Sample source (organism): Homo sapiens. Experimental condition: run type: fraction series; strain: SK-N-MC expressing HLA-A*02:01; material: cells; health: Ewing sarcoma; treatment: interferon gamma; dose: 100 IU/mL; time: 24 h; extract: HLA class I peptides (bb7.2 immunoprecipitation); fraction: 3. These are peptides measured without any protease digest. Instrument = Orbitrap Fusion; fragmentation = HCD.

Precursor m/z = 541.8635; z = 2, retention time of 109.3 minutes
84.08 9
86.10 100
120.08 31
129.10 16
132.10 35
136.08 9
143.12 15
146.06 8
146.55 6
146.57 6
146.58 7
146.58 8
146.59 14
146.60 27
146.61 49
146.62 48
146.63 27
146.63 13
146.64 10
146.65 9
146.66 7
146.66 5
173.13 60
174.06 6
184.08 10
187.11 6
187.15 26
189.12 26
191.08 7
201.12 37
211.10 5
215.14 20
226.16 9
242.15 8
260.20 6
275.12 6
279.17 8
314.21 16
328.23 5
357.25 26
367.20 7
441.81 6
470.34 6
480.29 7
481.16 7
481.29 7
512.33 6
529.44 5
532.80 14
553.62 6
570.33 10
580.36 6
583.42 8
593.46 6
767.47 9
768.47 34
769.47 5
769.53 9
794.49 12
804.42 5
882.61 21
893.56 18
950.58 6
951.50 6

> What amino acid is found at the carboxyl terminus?
Leucine or isoleucine, L/I.

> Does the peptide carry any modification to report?
No, there is none to report.

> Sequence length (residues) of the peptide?
10 residues in total.

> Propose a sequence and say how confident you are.
SLLSVLLPKL
Conf.: firm, 99%

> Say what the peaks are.
84.08 -> K-NH3 immonium | 86.10 -> L/I immonium | 132.10 -> y1 | 173.13 -> a2 | 201.12 -> b2 | 260.20 -> y2 | 314.21 -> b3 | 357.25 -> y3 | 441.81 -> y8++ | 470.34 -> y4 | 583.42 -> y5 | 769.53 -> y7 | 882.61 -> y8

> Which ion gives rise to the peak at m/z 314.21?
Assignment for m/z 314.21: b3, i.e. the first 3 residues (SLL), charge 1+.

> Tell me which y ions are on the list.
y1, y2, y3, y4, y5, y7 and y8.

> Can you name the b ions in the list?
b2 and b3.